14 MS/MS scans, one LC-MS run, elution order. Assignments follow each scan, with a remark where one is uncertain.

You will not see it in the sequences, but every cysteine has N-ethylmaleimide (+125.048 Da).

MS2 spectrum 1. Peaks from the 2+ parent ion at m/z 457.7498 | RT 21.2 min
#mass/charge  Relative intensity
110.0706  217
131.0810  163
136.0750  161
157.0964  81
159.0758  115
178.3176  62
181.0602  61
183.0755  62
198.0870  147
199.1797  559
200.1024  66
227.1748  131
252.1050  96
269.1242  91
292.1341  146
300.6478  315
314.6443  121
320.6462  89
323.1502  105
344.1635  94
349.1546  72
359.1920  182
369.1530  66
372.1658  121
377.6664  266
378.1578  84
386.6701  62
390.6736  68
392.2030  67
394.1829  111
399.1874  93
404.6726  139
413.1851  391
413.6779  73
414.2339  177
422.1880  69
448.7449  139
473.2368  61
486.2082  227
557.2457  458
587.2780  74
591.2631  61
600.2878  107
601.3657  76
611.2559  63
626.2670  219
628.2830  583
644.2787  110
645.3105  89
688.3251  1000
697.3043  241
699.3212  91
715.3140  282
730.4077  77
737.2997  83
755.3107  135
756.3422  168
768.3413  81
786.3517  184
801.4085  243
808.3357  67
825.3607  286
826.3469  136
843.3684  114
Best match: LLTNNPDK
Probability: 85%
Peak labels: 199.1797 a2; 227.1748 b2; 359.1920 y3; 392.2030 y7-H2O++; 448.7449 precursor-H2O++; 473.2368 y4; 587.2780 y5; 688.3251 y6; 801.4085 y7

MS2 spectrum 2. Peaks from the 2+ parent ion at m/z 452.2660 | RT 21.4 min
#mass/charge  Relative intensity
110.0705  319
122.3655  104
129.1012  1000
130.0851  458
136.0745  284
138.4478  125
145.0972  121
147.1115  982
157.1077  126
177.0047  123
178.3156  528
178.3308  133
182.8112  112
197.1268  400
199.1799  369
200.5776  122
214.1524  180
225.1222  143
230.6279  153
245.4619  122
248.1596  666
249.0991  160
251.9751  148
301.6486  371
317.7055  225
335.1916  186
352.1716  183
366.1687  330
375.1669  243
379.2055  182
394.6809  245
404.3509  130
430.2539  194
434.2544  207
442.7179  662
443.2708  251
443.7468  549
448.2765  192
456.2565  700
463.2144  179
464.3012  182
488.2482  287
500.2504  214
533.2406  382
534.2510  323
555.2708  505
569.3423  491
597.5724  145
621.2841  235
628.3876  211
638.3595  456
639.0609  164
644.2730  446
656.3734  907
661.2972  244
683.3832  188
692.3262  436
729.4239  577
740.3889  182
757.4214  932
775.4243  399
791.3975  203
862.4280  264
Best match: RLGELSTK
Probability: 65%
Peak labels: 129.1012 y1-H2O; 130.0851 y1-NH3; 147.1115 y1; 248.1596 y2; 335.1916 y3; 443.7468 precursor-NH3++; 448.2765 y4; 456.2565 b4; 569.3423 b5; 638.3595 b6-H2O; 656.3734 b6; 729.4239 y7-H2O; 740.3889 b7-NH3; 757.4214 b7

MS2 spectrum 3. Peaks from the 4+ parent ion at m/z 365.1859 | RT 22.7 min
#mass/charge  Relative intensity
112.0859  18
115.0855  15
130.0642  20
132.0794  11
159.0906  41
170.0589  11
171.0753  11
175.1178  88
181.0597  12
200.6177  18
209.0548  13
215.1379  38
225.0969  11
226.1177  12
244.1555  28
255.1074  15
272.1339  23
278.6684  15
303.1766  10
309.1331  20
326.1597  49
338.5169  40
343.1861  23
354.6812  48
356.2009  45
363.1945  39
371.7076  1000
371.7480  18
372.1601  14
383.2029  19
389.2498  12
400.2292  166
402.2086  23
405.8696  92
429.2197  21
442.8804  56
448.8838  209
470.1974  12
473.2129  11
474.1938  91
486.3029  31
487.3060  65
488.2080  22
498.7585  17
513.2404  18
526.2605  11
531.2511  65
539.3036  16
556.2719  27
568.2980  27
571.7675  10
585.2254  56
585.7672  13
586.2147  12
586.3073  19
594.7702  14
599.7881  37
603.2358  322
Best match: IESDRDWRPQR
Probability: 99%
Peak labels: 112.0859 imm R-NH3; 159.0906 imm W; 175.1178 y1; 200.6177 y3++; 215.1379 a2; 226.1177 int PQ; 272.1339 int DR; 278.6684 y4++; 303.1766 y2; 338.5169 y7+++; 343.1861 int WR; 363.1945 y5-NH3++; 371.7076 y5++; 383.2029 y3-NH3; 400.2292 y3; 405.8696 y9+++; 429.2197 y6++; 448.8838 y10+++; 474.1938 int SDRD; 488.2080 int ESDR; 498.7585 y7-NH3++; 539.3036 y4-NH3; 556.2719 y8-NH3++; 568.2980 int WRPQ; 599.7881 y9-NH3++

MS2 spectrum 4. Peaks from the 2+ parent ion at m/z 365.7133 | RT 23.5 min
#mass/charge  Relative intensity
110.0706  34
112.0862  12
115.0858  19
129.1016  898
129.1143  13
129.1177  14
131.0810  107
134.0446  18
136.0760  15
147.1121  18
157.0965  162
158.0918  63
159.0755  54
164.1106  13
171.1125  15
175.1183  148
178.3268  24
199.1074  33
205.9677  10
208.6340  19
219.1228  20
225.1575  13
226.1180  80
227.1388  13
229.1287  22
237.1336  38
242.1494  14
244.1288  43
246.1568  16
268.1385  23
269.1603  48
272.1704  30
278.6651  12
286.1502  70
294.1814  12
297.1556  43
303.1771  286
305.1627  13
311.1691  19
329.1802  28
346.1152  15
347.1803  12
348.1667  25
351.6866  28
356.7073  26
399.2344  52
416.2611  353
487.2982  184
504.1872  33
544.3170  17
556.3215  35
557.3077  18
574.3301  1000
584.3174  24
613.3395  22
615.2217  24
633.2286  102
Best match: GVSALGAR
Probability: 95%
Peak labels: 112.0862 imm R-NH3; 129.1016 a2; 129.1143 imm R; 131.0810 int SA-CO; 157.0965 b2; 158.0918 y1-NH3; 159.0755 int SA; 171.1125 int LG; 175.1183 y1; 208.6340 y4++; 226.1180 b3-H2O; 229.1287 y2-NH3; 242.1494 int ALG; 244.1288 b3; 246.1568 y2; 278.6651 y6-H2O++; 286.1502 y3-NH3; 297.1556 b4-H2O; 303.1771 y3; 329.1802 int SALG; 356.7073 precursor-H2O++; 399.2344 y4-NH3; 416.2611 y4; 487.2982 y5; 556.3215 y6-H2O; 557.3077 y6-NH3; 574.3301 y6

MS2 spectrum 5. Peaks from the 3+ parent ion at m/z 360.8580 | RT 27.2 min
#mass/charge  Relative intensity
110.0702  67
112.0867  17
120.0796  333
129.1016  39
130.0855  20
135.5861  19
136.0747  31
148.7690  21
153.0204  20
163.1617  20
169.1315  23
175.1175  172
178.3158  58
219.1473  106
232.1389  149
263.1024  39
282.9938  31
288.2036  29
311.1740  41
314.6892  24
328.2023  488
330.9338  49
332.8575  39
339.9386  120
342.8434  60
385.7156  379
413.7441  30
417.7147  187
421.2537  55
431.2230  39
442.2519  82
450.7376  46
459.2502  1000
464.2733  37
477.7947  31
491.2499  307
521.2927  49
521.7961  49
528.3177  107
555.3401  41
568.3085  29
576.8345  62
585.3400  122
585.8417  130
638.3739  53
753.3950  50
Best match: unknown

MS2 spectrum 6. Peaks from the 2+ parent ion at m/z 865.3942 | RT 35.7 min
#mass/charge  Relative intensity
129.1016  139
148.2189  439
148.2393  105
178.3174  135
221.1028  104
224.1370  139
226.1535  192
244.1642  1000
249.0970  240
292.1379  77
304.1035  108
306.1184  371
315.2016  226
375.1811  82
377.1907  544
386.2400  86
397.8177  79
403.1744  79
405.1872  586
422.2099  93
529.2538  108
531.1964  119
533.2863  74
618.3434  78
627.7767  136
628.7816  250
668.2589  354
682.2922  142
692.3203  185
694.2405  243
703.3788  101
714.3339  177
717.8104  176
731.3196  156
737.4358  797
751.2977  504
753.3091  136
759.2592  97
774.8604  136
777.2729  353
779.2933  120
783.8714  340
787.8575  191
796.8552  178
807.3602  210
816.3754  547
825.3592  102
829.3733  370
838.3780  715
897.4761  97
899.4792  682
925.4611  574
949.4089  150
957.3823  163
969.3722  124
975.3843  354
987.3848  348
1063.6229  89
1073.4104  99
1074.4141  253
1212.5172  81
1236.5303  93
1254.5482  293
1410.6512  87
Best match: unassigned

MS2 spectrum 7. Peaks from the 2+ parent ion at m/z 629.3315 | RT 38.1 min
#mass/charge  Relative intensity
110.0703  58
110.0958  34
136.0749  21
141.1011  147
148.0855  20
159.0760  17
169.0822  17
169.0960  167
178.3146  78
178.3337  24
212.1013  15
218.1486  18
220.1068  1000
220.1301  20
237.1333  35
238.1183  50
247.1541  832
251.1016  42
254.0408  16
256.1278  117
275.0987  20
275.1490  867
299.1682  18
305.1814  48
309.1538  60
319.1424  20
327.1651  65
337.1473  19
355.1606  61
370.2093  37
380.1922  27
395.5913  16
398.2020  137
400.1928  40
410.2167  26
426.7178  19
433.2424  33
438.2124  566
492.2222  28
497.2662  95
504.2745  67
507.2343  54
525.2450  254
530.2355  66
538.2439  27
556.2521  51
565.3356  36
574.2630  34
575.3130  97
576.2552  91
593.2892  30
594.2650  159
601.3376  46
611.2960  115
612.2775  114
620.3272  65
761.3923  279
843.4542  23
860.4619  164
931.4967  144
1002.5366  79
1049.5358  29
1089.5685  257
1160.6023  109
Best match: no reliable match

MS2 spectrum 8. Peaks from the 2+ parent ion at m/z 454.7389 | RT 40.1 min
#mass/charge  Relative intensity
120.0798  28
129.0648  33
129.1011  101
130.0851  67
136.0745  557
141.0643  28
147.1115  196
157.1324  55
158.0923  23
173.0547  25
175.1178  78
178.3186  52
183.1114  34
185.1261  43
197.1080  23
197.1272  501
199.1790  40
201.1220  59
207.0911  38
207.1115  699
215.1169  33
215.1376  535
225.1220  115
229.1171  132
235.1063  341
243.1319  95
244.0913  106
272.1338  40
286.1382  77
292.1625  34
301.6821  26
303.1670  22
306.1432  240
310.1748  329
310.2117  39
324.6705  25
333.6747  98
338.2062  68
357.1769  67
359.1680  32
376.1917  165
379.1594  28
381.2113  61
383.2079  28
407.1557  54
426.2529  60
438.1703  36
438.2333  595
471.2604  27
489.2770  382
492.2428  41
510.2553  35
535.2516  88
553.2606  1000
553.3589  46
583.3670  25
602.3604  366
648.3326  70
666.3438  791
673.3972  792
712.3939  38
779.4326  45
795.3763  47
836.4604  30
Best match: ELLDGAYK
Probability: 99%
Peak labels: 129.0648 int GA; 129.1011 y1-H2O; 130.0851 y1-NH3; 136.0745 imm Y; 147.1115 y1; 173.0547 int DG; 201.1220 int LD-CO; 215.1376 a2; 225.1220 b2-H2O; 229.1171 int LD; 243.1319 b2; 244.0913 int DGA; 286.1382 int LDG; 292.1625 y2-H2O; 310.1748 y2; 324.6705 y6-H2O++; 333.6747 y6++; 338.2062 b3-H2O; 357.1769 int LDGA; 381.2113 y3; 407.1557 int DGAY; 438.2333 y4; 510.2553 b5-H2O; 535.2516 y5-H2O; 553.2606 y5; 648.3326 y6-H2O; 666.3438 y6; 779.4326 y7
Probable second peptide in the scan: AYALLSNR, charge 2, m/z 454.25; its peaks: 175.1178 y1; 235.1063 b2; 306.1432 b3; 376.1917 y3; 489.2770 y4; 602.3604 y5; 673.3972 y6; 836.4604 y7

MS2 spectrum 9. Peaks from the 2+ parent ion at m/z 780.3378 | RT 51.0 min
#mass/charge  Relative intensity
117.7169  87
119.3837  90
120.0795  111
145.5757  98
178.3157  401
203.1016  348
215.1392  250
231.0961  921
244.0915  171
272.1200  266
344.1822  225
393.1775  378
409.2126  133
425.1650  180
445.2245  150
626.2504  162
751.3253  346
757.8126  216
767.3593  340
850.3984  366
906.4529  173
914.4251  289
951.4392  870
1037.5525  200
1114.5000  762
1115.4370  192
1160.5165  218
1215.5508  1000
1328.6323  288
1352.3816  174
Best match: no confident match

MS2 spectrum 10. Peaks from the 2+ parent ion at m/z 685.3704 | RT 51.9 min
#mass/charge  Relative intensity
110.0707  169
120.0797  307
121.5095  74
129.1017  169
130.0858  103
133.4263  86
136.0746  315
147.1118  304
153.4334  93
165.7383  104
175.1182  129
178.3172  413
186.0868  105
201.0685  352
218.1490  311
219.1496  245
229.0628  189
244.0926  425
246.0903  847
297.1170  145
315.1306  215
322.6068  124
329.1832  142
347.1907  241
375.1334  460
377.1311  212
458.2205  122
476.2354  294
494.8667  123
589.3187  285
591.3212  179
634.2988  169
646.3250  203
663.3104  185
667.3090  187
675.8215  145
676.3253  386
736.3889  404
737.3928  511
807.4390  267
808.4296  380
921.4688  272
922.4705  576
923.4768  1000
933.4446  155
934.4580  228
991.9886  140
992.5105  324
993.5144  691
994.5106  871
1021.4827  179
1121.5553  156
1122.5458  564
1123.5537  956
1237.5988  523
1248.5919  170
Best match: no reliable match
A peptide near this m/z would explain some peaks: MNEANAFLEEAK, charge 2, m/z 683.82; its peaks: 147.1118 y1; 218.1490 y2; 246.0903 b2; 347.1907 y3; 375.1334 b3; 476.2354 y4; 589.3187 y5; 736.3889 y6; 921.4688 y8; 992.5105 y9

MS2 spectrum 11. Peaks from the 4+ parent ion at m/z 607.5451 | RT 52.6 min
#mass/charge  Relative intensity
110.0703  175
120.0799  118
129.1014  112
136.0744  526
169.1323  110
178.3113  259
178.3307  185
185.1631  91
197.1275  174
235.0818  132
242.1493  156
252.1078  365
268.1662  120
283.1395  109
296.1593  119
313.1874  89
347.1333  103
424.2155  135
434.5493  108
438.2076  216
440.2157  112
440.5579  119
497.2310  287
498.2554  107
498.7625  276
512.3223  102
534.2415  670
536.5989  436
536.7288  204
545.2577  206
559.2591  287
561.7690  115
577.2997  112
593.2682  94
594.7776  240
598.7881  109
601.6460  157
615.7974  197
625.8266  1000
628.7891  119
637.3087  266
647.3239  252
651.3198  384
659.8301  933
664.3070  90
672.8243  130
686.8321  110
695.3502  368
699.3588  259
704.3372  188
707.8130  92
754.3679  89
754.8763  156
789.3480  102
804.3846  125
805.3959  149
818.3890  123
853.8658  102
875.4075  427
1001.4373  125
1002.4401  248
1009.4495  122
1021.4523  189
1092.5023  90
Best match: not identified

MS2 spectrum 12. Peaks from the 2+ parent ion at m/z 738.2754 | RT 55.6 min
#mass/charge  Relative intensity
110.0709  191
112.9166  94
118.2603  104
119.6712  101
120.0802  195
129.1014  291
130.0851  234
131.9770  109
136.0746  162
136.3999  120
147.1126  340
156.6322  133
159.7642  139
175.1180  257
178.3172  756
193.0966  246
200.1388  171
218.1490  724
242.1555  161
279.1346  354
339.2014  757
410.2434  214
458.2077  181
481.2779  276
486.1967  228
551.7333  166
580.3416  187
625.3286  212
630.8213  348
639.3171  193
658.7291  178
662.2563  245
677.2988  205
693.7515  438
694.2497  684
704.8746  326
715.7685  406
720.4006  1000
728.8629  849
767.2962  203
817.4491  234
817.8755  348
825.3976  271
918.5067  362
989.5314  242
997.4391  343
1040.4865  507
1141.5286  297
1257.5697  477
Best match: no peptide assigned

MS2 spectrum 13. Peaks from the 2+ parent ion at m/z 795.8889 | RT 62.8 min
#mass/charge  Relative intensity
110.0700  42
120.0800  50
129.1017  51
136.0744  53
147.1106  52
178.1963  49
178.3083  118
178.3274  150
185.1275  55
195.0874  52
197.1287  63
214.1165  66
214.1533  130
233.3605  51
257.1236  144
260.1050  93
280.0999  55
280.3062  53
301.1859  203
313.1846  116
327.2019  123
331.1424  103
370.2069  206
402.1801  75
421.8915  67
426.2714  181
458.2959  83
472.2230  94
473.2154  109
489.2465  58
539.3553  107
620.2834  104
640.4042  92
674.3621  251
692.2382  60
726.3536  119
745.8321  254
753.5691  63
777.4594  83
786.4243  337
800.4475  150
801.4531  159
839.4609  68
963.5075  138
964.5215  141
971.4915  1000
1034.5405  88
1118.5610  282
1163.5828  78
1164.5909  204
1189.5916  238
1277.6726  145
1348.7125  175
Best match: AAMQAFPAEPSAPFR
Probability: 90%
Peak labels: 120.0800 imm F; 331.1424 int AMQ; 402.1801 b4; 473.2154 b5; 620.2834 b6; 674.3621 y6; 971.4915 y9; 1118.5610 y10; 1189.5916 y11
Probable second peptide in the scan: QIALEAYGPTSPLTK, charge 2, m/z 794.93; its peaks: 147.1106 y1; 313.1846 b3; 426.2714 b4; 458.2959 y4; 800.4475 y8; 963.5075 y9; 1163.5828 y11

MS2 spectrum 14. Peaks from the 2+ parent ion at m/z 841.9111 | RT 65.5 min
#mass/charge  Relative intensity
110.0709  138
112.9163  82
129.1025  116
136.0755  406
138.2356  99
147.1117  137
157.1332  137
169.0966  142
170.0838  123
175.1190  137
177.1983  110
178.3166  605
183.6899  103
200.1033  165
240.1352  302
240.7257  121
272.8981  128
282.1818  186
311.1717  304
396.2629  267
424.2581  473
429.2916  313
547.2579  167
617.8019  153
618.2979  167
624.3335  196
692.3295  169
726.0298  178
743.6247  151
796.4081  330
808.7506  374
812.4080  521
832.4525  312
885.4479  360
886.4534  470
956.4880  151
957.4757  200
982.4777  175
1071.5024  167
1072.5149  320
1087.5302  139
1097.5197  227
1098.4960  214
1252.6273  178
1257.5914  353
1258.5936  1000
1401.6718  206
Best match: unassigned

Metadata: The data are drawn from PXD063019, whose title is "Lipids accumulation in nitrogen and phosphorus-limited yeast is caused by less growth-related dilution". Species listed for the study: Yarrowia lipolytica and Rhodotorula toruloides. The proteins were cleaved with trypsin. Ions fragmented via HCD.